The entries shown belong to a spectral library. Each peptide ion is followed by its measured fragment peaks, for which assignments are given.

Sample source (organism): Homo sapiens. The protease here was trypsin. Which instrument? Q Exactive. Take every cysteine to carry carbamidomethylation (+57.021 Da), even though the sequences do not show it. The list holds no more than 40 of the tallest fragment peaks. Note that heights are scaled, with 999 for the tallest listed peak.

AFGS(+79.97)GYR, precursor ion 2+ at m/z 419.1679
120.081	686	Imm-F
129.102	23	?
149.023	44	?
158.092	10	y1-NH3
175.119	61	y1
191.118	418	a2
219.113	50	b2
261.127	59	y5-H3PO4++
317.820	12	?
321.156	10	y2-NH3
334.661	68	y6-H3PO4++
383.649	29	y6++
395.204	51	y3
464.226	76	y4-H3PO4
474.210	138	?
487.197	19	?
491.236	22	?
503.237	42	?
504.220	121	?
521.247	999	y5-H3PO4
539.258	20	?
668.315	122	y6-H3PO4
Estimated confidence: secure

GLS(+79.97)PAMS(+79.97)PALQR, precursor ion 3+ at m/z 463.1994
134.349	107	?
143.118	923	a2
167.081	90	?
171.113	448	b2
175.120	140	y1
228.965	154	?
238.119	812	?
254.123	140	?
270.128	114	?
299.062	125	?
303.176	170	y2
316.332	135	?
339.176	196	?
347.304	116	?
355.226	190	?
359.028	510	?
360.030	920	?
416.261	559	y3
430.088	173	?
449.468	125	?
487.299	566	y4
511.770	230	?
584.355	196	y5
608.296	157	?
784.410	999	y7-H3PO4
855.454	160	y8-H3PO4
Estimated confidence: secure